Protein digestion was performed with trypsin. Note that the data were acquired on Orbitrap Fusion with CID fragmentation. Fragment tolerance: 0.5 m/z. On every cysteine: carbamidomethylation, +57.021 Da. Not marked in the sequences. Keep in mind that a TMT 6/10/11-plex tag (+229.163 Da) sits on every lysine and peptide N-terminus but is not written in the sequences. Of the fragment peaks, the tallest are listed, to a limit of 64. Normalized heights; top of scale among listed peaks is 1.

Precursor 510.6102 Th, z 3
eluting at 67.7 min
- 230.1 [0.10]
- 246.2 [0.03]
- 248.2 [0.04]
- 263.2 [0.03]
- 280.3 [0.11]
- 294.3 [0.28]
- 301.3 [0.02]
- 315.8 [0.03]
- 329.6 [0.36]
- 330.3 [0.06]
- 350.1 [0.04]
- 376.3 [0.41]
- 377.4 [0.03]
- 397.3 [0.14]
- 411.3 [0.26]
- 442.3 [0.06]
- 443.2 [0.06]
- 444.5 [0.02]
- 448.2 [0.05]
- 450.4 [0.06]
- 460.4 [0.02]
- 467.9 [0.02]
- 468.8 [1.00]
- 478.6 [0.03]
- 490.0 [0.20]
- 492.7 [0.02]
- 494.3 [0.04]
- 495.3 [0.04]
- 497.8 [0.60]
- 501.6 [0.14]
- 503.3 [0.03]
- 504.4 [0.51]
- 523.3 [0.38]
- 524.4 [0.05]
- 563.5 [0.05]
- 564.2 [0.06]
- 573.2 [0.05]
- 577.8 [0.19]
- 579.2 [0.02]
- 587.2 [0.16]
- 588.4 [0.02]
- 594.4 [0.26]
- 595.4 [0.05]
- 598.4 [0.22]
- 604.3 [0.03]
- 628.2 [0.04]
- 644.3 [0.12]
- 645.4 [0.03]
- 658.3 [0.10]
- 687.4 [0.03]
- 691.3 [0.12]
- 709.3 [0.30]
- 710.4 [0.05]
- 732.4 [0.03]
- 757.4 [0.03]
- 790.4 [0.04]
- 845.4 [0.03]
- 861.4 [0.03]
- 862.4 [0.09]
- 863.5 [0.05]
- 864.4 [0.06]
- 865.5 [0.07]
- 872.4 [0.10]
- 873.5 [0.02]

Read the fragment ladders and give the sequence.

The precursor ion at m/z 510.6102 carries charge 3+, so its neutral mass is 1528.809 Da.

Here is the y series, read from the C-terminus and starting from water plus a proton (19.018):
y1 376.3: +357.3 = K(+229.16)
y2 523.3: +147.0 = F
y3 594.4: +71.1 = A
y4 709.3: +114.9 = D
y5 872.4: +163.1 = Y
Taking the last y ion from MH+ leaves 657.4 = possibly A + K(+229.16), after taking off the terminal +229.16

The b series goes from the N-terminus, and its starting value is a proton (1.007):
b2 450.4: +449.4 = possibly G + Y, after taking off the terminal +229.16
b3 587.2: +136.8 = H
b4 658.3: +71.1 = A

What the steps support is [449.4 Da]HAYDAFK; they leave the rest open.

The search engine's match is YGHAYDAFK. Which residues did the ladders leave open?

- (+229.16)-YG: calculated 449.248, observed 449.4
The whole peptide comes to 1528.808 Da, against 1528.809 measured.

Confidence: very high
Identified fragments: b6++ = 468.8 | b7++ = 504.4 | y1 = 376.3 | y2 = 523.3 | b4++ = 329.6 | y4 = 709.3 | b3++ = 294.3 | y3 = 594.4 | b5++ = 411.3 | b8++ = 577.8 | b3 = 587.2 | b4 = 658.3 | y5 = 872.4 | b2 = 450.4 | y4 isotope = 710.4 | y3 isotope = 595.4 | y2 isotope = 524.4 | y1 isotope = 377.4 | b3 isotope = 588.4 | y5 isotope = 873.5